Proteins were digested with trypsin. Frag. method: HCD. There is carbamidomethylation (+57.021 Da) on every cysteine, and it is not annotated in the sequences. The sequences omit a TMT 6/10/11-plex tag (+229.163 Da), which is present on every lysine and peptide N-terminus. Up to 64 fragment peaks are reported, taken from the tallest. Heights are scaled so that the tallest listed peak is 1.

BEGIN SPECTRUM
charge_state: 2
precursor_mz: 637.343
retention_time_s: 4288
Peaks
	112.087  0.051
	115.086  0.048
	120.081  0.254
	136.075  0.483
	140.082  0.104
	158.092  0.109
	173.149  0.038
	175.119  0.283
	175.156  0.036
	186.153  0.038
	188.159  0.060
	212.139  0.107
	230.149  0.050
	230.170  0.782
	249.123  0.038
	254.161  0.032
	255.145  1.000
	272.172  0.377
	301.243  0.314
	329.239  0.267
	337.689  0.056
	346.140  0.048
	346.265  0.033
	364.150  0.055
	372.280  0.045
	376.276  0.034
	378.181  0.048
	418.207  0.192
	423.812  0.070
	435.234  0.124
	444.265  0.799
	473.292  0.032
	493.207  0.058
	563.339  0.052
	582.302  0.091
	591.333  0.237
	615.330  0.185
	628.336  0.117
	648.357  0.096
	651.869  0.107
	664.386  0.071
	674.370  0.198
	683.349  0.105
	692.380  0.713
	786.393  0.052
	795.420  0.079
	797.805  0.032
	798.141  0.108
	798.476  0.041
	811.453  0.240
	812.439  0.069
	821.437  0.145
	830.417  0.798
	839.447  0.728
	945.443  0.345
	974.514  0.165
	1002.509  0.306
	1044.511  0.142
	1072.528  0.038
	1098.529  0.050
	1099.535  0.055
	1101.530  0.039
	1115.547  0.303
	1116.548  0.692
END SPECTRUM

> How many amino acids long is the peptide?
Its length is 8 residues.

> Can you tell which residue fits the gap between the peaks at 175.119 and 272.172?
The interval measures 97.053 and matches proline (P), residue mass 97.053.

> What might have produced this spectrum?
VDFTFYPR (confidence 99%)

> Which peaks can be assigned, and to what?
immonium R-NH3 = 112.09, immonium F = 120.08, immonium Y = 136.08, y1-NH3 = 158.09, y1 = 175.12, tag ion = 230.17, int FT = 249.12, y2-H2O = 254.16, y2-NH3 = 255.15, y2 = 272.17, a1 = 301.24, b1 = 329.24, int DFT-H2O = 346.14, int DFT = 364.15, y3-NH3 = 418.21, y3 = 435.23, b2 = 444.27, a3 = 563.34, y4 = 582.30, b3 = 591.33, precursor-H2O^2 = 628.34, a4 = 664.39, b4-H2O = 674.37, y5 = 683.35, b4 = 692.38, a5 = 811.45, b5-H2O = 821.44, y6 = 830.42, b5 = 839.45, y7 = 945.44, a6 = 974.51, b6 = 1002.51

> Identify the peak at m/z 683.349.
The ion y5 accounts for m/z 683.349: the last 5 residues (TFYPR), charge 1+.

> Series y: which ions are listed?
y1, y2, y3, y4, y5, y6 and y7.

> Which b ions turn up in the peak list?
b1, b2, b3, b4, b5 and b6.